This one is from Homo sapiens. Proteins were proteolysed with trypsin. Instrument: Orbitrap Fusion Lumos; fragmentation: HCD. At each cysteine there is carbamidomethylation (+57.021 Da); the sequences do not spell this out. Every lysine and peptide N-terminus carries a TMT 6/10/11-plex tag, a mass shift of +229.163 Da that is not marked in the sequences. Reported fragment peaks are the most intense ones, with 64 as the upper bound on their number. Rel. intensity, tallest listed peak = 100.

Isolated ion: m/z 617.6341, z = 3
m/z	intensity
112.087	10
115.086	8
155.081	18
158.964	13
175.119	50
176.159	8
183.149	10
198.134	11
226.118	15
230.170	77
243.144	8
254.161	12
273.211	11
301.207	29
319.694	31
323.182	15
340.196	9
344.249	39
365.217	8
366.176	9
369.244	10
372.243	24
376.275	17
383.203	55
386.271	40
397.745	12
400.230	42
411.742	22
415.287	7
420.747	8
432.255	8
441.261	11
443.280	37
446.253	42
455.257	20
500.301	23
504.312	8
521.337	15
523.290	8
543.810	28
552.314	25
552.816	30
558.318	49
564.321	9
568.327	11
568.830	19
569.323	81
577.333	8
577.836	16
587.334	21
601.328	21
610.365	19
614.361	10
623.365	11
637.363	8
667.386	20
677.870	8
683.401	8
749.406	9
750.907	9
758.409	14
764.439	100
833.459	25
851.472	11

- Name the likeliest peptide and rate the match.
  AAAGS[+79.9663]PRS[+79.9663]PGPLPGAR
ID confidence: 99%

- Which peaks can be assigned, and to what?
  immonium R-NH3 112.087, internal-PG 155.081, y1 175.119, internal-PGA 226.118, cleaved tag 230.170, internal-PR 254.161, a1 273.211, b1 301.207, a2 344.249, internal-PGPL 365.217, b2 372.243, y4-NH3 383.203, y4 400.230, b7-H3PO4²⁺ 411.742, a3 415.287, b3 443.280, b4 500.301, y11-H3PO4²⁺ 543.810, b5-H3PO4 569.323, y6 610.365, y7 667.386, y8 764.439, y9-H3PO4 833.459

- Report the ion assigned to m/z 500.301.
  Identity of m/z 500.301: b4 - the first 4 residues (AAAG), charge 1+.